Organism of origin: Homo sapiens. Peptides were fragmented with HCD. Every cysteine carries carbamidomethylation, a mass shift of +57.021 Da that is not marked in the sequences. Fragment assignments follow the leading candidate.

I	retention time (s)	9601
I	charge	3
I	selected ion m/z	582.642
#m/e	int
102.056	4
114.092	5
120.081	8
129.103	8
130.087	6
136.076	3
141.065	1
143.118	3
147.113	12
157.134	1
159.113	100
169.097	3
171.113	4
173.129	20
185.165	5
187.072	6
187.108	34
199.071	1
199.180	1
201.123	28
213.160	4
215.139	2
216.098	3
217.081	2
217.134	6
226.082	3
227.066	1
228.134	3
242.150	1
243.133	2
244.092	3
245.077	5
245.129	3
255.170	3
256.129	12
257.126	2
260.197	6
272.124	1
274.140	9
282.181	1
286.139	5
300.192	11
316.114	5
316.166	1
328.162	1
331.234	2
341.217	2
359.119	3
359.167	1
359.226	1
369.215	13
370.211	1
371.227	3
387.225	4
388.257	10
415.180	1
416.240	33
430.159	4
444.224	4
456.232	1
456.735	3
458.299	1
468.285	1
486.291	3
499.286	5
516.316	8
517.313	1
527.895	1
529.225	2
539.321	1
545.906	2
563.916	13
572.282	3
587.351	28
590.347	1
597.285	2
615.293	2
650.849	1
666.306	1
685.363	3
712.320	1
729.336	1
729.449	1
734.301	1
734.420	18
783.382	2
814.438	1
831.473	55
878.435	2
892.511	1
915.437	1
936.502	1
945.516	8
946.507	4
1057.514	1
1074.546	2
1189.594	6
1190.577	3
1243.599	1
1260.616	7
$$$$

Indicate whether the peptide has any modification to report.
Nope.

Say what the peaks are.
a2	159.113
y8	831.473
b2	187.108
y8++	416.240
internal SL	201.123
y6	587.351
internal SL-CO	173.129
y7	734.420
b4-H2O	369.215
y1	147.113
b3-H2O	256.129
internal VSL	300.192
y4	388.257
b3	274.140
imm(F)	120.081
y1-H2O	129.103
y9	945.516
y5	516.316
y12	1260.616
internal AD	187.072
internal PF-CO	217.134
y1-NH3	130.087
y2	260.197
y11	1189.594
y5-NH3	499.286
internal VAD	286.139
internal DE	245.077
internal ADE	316.114
internal LV-CO	185.165
b4	387.225
internal VA	171.113
internal ADEN	430.159
imm(E)	102.056
internal LV	213.160
internal PFAQ	444.224
internal VA-CO	143.118
internal EN-H2O	226.082
internal EN	244.092
b5	486.291
internal PF	245.129
internal EN-CO	216.098
internal DEN	359.119
b2-H2O	169.097
y4-NH3	371.227
internal PFAQGA	572.282
internal AQG	257.126
b8-H2O	783.382
y3	331.234
internal DE-CO	217.081
internal VSL-H2O	282.181
b5-H2O	468.285
y8-NH3	814.438
internal AQGA	328.162
a5	458.299
internal QGAL	370.211
internal GAL	242.150
internal PFA	316.166
y12-NH3	1243.599
b9	915.437
internal VADE	415.180
b6-H2O	539.321
internal DE-H2O	227.066

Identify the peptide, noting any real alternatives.
SVSLVADENPFAQGALK (0.99)

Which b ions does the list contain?
b2, b3, b4, b5 and b9.

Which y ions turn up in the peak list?
y1, y2, y3, y4, y5, y6, y7, y8, y9, y11 and y12.

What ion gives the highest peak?
The ion a2 gives the peak at m/z 159.113; it corresponds to the first 2 residues (SV), charge 1+, minus CO.

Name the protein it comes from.
Gelsolin (GSN, P06396), residues 311 to 327.